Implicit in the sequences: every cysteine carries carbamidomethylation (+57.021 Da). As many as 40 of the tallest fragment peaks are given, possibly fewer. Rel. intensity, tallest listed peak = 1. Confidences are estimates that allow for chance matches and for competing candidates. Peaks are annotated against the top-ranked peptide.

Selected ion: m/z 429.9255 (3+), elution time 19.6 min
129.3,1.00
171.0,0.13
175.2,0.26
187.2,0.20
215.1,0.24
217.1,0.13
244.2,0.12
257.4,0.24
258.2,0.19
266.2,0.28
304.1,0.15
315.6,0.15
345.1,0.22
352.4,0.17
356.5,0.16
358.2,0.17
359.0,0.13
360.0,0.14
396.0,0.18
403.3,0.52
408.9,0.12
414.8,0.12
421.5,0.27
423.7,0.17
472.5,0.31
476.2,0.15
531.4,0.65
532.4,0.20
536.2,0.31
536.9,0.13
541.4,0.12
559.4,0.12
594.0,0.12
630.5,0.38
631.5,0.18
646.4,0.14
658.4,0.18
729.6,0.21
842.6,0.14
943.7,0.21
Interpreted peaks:
175.2  y1
217.1  b2
244.2  y6+++
266.2  y4++
304.1  y2
315.6  y5++ or y8+++
345.1  b3
358.2  y9+++
403.3  y3
472.5  y8++
531.4  y4
532.4  y4 iso1
536.2  y9++
541.4  b5-H2O
559.4  b5
594.0  y10++
630.5  y5
631.5  y5 iso1
658.4  b6
729.6  y6
842.6  y7
943.7  y8
Top hit: TDKTIVVKVER
Match confidence: 0.99
Other candidates: none
Modified residues: none | Chemical formula: C56H102N16O18 | Calculated mass: 1286.7558 Da | Precursor error: -0.9 ppm | Share of listed intensity explained: 57% | Backbone bonds with an ion: 10 of 10 | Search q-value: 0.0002 | From protein: Small ribosomal subunit protein uS17 (rpsQ, A9W4R0) | Position in protein: 15-25 | Observed mass: 1286.755 Da

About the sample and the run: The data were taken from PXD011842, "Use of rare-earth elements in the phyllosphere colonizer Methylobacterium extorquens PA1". The biological material was derived from Methylorubrum extorquens PA1. Conditions of this sample: strain: PA1; material: bacterial cells. The digestion used trypsin. MS2 spectra: HCD, acquired on Orbitrap Fusion. Fragment masses are of low resolution, good to about 0.5 m/z.